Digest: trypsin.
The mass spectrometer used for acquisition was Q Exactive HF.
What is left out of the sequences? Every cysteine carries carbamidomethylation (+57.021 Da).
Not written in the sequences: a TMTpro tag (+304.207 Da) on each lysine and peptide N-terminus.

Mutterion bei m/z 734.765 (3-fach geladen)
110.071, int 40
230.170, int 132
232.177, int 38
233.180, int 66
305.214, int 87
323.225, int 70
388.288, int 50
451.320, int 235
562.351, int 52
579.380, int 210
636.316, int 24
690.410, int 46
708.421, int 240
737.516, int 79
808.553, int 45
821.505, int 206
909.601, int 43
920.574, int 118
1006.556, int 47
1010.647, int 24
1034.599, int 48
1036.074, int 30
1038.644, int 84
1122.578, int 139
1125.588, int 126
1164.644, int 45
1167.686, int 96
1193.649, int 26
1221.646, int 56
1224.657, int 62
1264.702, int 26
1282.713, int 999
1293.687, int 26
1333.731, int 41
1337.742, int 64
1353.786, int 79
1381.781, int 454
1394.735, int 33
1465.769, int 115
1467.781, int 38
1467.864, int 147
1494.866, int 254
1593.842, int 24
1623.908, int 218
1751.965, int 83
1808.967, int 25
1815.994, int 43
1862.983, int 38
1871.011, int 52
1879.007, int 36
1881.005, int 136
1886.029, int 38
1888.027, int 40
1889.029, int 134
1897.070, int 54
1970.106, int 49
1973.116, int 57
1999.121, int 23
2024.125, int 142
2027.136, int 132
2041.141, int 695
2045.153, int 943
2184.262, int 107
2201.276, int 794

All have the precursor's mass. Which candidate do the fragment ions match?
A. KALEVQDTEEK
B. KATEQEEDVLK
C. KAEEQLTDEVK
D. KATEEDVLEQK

D - KATEEDVLEQK. Matched b and y fragment ions: 6 for A, 10 for B, 6 for C and 19 for D.

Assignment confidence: confident, 99%
Peak annotations: tag ion (305.214), y_1 (451.320), y_2-NH3 (562.351), y_2 (579.380), y_3-H2O (690.410), y_3 (708.421), b_1 (737.516), b_2 (808.553), y_4 (821.505), b_3 (909.601), y_5 (920.574), a_4 (1010.647), b_4 (1038.644), y_7 (1164.644), b_5 (1167.686), b_6-H2O (1264.702), b_6 (1282.713), y_8 (1293.687), a_7 (1353.786), b_7 (1381.781), y_9 (1394.735), y_10 (1465.769), b_8 (1494.866), b_9 (1623.908), b_10 (1751.965)